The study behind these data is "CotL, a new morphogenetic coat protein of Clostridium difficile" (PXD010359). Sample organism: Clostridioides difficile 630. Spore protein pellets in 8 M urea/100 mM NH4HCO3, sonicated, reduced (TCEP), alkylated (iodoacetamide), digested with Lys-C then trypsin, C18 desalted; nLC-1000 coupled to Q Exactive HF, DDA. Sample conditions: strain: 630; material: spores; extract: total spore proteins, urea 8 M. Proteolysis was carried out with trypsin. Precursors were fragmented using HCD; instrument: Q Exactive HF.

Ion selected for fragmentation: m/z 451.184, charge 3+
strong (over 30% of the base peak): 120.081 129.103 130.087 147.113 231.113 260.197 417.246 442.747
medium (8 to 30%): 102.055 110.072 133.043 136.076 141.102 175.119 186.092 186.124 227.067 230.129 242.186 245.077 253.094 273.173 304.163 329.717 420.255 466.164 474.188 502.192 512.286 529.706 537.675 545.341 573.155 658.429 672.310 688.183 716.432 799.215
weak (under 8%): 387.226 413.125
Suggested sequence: QFEDC[Carbamidomethyl]C[Carbamidomethyl]HDLK
Match confidence: 99%
Competing matches: none found
Modified residues: carbamidomethylation on C5 and carbamidomethylation on C6; Chemical formula: C55H82N16O20S2; Explained intensity: 51%; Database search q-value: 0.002; Taxon: Clostridioides difficile; Neutral mass: 1350.530 Da
Assignments: 129.10: y1-H2O; 120.08: Imm-F; 147.11: y1; 130.09: y1-NH3; 260.20: y2; 537.68: b8-H2O²⁺; 110.07: Imm-H; 102.06: Imm-E; 573.16: internal DC[Carbamidomethyl]C[Carbamidomethyl]H; 502.19: b4-H2O; 133.04: Imm-C(cam); 529.71: y8-H2O²⁺; 242.19: y2-H2O; 474.19: y7²⁺; 512.29: y4; 672.31: y5; 413.13: internal C[Carbamidomethyl]HD